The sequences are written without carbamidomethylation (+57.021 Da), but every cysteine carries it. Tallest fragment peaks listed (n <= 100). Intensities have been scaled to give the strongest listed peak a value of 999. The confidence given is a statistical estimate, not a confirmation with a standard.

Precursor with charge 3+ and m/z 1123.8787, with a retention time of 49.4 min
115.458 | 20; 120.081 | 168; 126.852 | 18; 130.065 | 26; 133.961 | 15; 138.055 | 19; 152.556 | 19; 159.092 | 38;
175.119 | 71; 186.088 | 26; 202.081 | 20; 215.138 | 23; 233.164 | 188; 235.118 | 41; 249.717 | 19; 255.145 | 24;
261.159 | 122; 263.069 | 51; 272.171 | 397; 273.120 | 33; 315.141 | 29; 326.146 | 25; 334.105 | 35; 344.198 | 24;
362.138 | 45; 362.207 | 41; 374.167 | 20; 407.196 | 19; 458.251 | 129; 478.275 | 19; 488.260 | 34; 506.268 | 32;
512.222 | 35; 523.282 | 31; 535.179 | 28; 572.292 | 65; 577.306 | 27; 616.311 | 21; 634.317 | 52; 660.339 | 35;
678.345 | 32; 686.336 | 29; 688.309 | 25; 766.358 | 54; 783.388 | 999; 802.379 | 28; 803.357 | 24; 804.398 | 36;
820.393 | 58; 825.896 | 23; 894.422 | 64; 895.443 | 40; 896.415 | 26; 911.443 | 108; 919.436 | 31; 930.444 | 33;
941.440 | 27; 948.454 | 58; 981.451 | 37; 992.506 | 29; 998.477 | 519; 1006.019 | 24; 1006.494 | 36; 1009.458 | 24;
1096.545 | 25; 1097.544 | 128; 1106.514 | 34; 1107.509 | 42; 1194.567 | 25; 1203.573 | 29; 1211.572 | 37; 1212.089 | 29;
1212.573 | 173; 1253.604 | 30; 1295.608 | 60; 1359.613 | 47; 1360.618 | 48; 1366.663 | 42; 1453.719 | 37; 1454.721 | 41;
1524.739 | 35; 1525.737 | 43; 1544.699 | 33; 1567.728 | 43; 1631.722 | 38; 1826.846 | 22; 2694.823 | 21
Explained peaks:
  175.119 y1
  272.171 y2
  458.251 y3
  572.292 y4
  686.336 y5
  783.388 y6
  911.443 y7
  998.477 y8
  1097.544 y9
  1212.573 y10
  1359.613 y11
  1544.699 y13
  1631.722 y14
  1211.572 y22(2+)
  261.159 b2
  362.207 b3
  634.317 b6
  820.393 b7
  948.454 b8
  1253.604 b11
  1453.719 b13
  1524.739 b14
  255.145 y2-NH3
  766.358 y6-NH3
  894.422 y7-NH3
  981.451 y8-NH3
  1194.567 y10-H2O
  1295.608 y11-CH4SO
  1567.728 y14-CH4SO
  344.198 b3-H2O
  616.311 b6-H2O
  802.379 b7-H2O
  930.444 b8-H2O
  804.398 b15-H2O(2+)
  233.164 a2
  186.088 internal-GQ
  202.081 internal-SN
  215.138 internal-LT
  235.118 internal-PH
  263.069 internal-M[+15.9949]D
  273.120 internal-SGQ
  326.146 internal-PNN
  334.105 internal-AM[+15.9949]D
  362.138 internal-M[+15.9949]DV
  374.167 internal-TSGQ
  506.268 internal-PHATV
  512.222 internal-PNNW
  577.306 internal-PHATVA
  120.081 Imm-F
  159.092 Imm-W
  1360.618 y11 isotope
  1454.721 b13 isotope
  1525.737 b14 isotope
Sequence: FLTSGQWQPHATVATLSNAM[+15.9949]DVSQPNNWPR (prob. 99%)
Modified residues: oxidation on M20
Theoretical neutral mass: 3368.5997 Da
Explained intensity: 83%
Backbone bonds with an ion: 21 of 29
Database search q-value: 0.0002
Precursor neutral mass: 3368.614 Da
Residues whose order the peaks leave open: F1-L2, S4-Q6, P9-A11, T12-V13, T15-L16, N18-A19

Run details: The protein sample was treated with trypsin for digestion. Spectra were acquired by HCD fragmentation; the instrument was Q Exactive.